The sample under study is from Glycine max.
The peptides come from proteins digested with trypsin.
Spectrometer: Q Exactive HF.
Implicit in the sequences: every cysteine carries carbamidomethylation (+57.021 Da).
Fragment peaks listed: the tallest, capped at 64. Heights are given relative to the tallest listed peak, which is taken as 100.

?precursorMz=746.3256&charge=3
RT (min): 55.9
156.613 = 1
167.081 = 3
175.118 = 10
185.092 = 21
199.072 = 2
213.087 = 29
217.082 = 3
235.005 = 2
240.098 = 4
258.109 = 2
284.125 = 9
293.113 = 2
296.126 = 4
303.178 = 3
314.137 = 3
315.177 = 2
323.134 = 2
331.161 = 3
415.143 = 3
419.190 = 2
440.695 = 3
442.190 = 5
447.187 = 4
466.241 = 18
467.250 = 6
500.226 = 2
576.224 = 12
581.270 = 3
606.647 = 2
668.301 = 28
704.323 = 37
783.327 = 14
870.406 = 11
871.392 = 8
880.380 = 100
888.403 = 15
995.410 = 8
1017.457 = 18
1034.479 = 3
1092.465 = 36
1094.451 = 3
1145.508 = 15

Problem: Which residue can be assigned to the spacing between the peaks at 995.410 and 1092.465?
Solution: The separation is 97.055, consistent with proline (P) at residue mass 97.053.

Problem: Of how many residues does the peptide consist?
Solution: 19 residues in total.

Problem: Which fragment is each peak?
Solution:
880.380	y7
704.323	b6
1092.465	y9
213.087	PD internal
668.301	y5
185.092	PS internal
1017.457	b9
466.241	y3
1145.508	b10
888.403	b8
783.327	y6
870.406	b8-H2O
175.118	y1
284.125	PGE internal
871.392	b8-NH3
995.410	y8
447.187	PGEY internal
296.126	EPS-H2O internal
240.098	EQ-H2O internal
217.082	SE internal
303.178	y2
415.143	DPDS internal
440.695	y7^2+
314.137	EPS internal
167.081	PS-H2O internal
581.270	y4
500.226	b9-H2O^2+
258.109	EQ internal
293.113	EY internal
199.072	SE-H2O internal

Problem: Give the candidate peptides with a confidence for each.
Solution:
#1 KPGEYEPSEQPDPDSDYQR (0.99)

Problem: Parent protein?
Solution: Phospholipase D (LOC100794849, I1KH24), residues 630 to 648; number of other genes with the same peptide: 1.

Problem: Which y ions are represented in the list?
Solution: y1, y2, y3, y4, y5, y6, y7, y8 and y9.

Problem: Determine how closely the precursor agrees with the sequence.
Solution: Error -0.3 ppm vs. calculated m/z 746.3258.